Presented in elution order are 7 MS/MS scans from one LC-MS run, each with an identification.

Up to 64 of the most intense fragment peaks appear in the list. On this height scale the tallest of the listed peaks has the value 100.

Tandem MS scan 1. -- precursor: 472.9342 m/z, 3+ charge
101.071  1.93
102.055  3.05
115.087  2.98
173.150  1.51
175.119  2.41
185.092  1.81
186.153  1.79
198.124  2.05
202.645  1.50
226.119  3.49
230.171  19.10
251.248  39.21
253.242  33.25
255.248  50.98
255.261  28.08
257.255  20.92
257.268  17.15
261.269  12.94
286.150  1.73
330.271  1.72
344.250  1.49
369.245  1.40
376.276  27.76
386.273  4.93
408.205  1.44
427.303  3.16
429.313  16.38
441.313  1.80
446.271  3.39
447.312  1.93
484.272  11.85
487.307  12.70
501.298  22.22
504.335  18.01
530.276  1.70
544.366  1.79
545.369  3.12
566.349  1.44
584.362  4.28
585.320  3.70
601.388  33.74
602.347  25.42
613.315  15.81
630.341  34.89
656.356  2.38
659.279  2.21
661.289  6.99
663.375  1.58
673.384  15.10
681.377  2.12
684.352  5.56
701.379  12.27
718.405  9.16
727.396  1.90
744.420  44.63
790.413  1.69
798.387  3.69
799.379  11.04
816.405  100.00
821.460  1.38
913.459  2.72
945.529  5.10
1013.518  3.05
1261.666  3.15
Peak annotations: y1 (376.28), y2 (504.34), y3 (601.39), b1 (386.27), b2 (501.30), b3 (630.34), b4 (701.38), b5 (816.41), b6 (913.46), y2-NH3 (487.31), y3-NH3 (584.36), y7-H2O (1013.52), b2-NH3 (484.27), b3-NH3 (613.32), b4-NH3 (684.35), b5-H2O (798.39), b5-NH3 (799.38), a3 (602.35), a4 (673.38), internal-PQ-CO (198.12), internal-PQ (226.12), Imm-Q (101.07), Imm-E (102.06), cleaved tag (230.17)
Match: [TMT6plex]-RDEADPQK[TMT6plex]
Chance of being right: 0.99
Stretches of unproven order: none

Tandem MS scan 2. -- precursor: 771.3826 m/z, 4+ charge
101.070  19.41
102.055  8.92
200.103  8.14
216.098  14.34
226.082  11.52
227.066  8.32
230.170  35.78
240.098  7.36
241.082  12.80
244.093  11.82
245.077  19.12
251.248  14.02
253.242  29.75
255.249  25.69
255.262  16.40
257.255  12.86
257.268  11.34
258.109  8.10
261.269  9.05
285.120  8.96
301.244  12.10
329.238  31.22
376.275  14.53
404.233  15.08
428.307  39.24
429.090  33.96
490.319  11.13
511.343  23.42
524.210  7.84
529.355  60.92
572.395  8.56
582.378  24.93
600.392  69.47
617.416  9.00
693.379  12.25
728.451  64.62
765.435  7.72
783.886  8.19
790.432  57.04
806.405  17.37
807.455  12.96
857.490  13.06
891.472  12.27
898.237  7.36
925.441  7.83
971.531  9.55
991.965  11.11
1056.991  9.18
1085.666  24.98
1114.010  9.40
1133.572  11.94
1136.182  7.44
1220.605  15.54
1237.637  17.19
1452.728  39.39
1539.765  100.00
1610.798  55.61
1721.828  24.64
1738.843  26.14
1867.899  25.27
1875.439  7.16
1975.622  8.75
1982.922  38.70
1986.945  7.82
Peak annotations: y7 (807.46), y7++ (404.23), y12 (1237.64), y14 (1452.73), y15 (1539.77), y16 (1610.80), y17 (1738.84), y18 (1867.90), y19 (1982.92), y19++ (991.97), b1 (329.24), b2 (428.31), b3 (529.36), b4 (600.39), b5 (728.45), b6 (857.49), b7 (971.53), y6-NH3 (693.38), y7-NH3 (790.43), y8-NH3 (891.47), y11-NH3 (1133.57), y12-NH3 (1220.61), y17-NH3 (1721.83), y18-H2O++ (925.44), b3-H2O (511.34), b4-H2O (582.38), a1 (301.24), a4 (572.40), internal-AQ (200.10), internal-SQ (216.10), internal-EN-H2O (226.08), internal-ED-H2O (227.07), internal-QE-H2O (240.10), internal-EN (244.09), internal-ED (245.08), internal-QE (258.11), Imm-Q (101.07), Imm-E (102.06), cleaved tag (230.17)
Match: [TMT6plex]-VVTAQENEDEQASSQSGGQTPGPQRPR
Chance of being right: 0.99
Stretches of unproven order: S14-Q15, S16-T20, P21-R27

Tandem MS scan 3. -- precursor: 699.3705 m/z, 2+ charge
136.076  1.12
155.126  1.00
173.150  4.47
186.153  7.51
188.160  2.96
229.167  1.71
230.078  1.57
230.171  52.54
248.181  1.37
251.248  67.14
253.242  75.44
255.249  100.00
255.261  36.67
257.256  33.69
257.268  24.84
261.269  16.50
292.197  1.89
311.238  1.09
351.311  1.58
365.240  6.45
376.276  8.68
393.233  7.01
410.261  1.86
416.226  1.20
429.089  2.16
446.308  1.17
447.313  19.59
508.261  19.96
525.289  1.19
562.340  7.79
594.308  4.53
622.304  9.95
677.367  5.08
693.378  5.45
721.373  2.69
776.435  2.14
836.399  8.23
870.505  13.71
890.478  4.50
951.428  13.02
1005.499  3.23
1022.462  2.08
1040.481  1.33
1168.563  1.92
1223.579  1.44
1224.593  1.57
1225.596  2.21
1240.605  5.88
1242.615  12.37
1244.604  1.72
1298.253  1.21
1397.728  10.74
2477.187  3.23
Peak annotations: y1 (376.28), y2 (447.31), y3 (562.34), y4 (677.37), y5 (776.44), y6 (890.48), y7 (1005.50), b1 (393.23), b2 (508.26), b3 (622.30), b4 (721.37), b5 (836.40), b6 (951.43), b7 (1022.46), a1 (365.24), a3 (594.31), a4 (693.38), precursor (1397.73), Imm-Y (136.08), cleaved tag (230.17)
Match: [TMT6plex]-YDNVDDAK[TMT6plex]
Chance of being right: 0.99
Stretches of unproven order: none

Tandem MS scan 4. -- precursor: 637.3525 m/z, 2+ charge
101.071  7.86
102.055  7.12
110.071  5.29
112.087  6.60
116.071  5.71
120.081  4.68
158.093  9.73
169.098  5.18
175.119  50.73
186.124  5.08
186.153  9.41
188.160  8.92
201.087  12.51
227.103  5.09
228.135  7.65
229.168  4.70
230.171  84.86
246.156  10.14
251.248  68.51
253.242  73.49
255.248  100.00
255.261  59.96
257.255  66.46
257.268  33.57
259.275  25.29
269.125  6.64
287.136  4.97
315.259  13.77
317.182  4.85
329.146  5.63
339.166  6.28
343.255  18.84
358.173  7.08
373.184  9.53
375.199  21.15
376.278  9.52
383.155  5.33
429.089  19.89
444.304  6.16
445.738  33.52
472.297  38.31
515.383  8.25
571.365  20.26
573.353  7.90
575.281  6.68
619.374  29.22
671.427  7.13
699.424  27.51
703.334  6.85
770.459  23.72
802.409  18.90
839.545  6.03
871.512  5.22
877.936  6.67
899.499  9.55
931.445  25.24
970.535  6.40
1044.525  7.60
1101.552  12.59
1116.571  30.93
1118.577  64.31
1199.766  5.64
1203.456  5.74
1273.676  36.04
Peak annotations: y1 (175.12), y3 (375.20), y5 (575.28), y6 (703.33), y7 (802.41), y8 (931.45), b1 (343.26), b2 (472.30), b3 (571.37), b4 (699.42), b5 (770.46), b6 (899.50), b7 (970.54), y1-NH3 (158.09), y2-NH3 (287.14), y3-NH3 (358.17), a1 (315.26), a2 (444.30), a4 (671.43), a6 (871.51), internal-QAE (329.15), Imm-Q (101.07), Imm-E (102.06), Imm-R-NH3 (112.09), cleaved tag (230.17)
Match: [TMT6plex]-LEVQAEAER
Chance of being right: 0.99
Stretches of unproven order: none

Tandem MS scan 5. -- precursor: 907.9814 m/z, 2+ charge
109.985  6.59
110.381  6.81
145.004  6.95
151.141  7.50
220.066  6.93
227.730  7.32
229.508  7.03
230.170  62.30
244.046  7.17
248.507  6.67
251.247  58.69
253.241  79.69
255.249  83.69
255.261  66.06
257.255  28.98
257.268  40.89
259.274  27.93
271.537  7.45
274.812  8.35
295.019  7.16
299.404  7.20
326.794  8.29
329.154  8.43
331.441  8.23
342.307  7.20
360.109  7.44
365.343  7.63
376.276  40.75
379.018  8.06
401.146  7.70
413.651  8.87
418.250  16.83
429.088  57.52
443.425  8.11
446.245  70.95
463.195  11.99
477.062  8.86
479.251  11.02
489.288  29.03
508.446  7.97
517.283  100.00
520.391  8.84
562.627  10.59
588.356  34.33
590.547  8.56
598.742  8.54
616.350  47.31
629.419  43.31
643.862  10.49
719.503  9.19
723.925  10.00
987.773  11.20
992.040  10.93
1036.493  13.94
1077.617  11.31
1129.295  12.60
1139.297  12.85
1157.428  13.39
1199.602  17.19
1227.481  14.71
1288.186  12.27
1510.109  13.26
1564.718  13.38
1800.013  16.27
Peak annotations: y1 (376.28), y4 (629.42), y9 (1199.60), b2 (446.25), b3 (517.28), b4 (616.35), a2 (418.25), a3 (489.29), a4 (588.36), cleaved tag (230.17)
Match: [TMT6plex]-SEAVPEDNDGPVK[TMT6plex]
Chance of being right: 0.90
Stretches of unproven order: S1-E2, P5-D9, G10-V12

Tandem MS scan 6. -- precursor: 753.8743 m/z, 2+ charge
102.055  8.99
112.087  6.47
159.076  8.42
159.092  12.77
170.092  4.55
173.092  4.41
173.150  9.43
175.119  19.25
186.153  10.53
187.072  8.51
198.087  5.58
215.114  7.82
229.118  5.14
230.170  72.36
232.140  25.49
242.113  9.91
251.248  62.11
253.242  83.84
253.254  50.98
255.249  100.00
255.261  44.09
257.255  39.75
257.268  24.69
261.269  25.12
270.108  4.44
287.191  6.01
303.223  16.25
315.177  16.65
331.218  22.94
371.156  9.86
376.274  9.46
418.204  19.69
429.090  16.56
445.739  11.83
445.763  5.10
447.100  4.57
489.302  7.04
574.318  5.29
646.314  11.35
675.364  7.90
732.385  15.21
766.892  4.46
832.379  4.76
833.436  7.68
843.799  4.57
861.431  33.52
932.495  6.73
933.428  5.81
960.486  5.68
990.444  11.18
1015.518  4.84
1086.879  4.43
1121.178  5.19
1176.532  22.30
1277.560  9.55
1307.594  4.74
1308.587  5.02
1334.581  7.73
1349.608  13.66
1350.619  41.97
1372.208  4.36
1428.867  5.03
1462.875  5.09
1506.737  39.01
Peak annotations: y1 (175.12), y2 (232.14), y4 (418.20), y6 (646.31), y8 (832.38), y9 (933.43), y10 (990.44), y11 (1176.53), b1 (331.22), b3 (574.32), b4 (675.36), b5 (732.39), b6 (861.43), y2-NH3 (215.11), a1 (303.22), a2 (489.30), a6 (833.44), precursor (1506.74), Imm-E (102.06), Imm-R-NH3 (112.09), Imm-W (159.09), cleaved tag (230.17)
Match: [TMT6plex]-TWGTGEVEGEGR
Chance of being right: 0.99
Stretches of unproven order: V7-E8, G9-E10

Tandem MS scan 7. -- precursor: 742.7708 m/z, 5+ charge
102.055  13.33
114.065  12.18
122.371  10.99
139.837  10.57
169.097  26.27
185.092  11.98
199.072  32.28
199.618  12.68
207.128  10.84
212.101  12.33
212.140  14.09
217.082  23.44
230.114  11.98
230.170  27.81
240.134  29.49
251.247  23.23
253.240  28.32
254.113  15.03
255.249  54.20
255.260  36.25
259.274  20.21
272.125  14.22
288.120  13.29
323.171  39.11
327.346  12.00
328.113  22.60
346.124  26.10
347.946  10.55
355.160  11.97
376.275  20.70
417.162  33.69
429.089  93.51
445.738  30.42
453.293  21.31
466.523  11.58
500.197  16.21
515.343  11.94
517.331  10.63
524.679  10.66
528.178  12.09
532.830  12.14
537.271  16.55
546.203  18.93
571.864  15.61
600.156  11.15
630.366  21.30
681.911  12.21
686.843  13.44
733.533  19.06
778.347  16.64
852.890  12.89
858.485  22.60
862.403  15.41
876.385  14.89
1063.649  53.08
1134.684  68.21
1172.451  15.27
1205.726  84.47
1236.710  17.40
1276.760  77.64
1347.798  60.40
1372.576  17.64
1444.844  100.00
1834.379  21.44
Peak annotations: y1 (376.28), y2 (733.53), y4++ (453.29), y6 (1063.65), y7 (1134.68), y8 (1205.73), y9 (1276.76), y10 (1347.80), y11 (1444.84), y14++ (858.49), b2 (217.08), b3 (346.12), b4 (417.16), b5 (546.20), y9-NH3++ (630.37), b2-H2O (199.07), b3-H2O (328.11), a1 (102.06), internal-PA (169.10), internal-SP (185.09), internal-TQ-H2O (212.10), internal-TQ (230.11), internal-PAA (240.13), internal-SPS-H2O (254.11), internal-SPS (272.13), internal-SEA (288.12), internal-QPP (323.17), internal-PAAD (355.16), cleaved tag (230.17)
Match: [Acetyl]-SSEAETQQQPPQPAADAESPSSPAAAASAGDK[TMT6plex]K[TMT6plex]
Chance of being right: 0.90
Stretches of unproven order: S1-S2, T6-S19, P20-S22, S28-A29, G30-D31

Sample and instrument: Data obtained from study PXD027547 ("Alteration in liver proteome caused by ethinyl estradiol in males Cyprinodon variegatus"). The biological material was derived from Cyprinodon variegatus. Peptides were produced with trypsin as the protease. Instrument: LTQ Orbitrap Elite.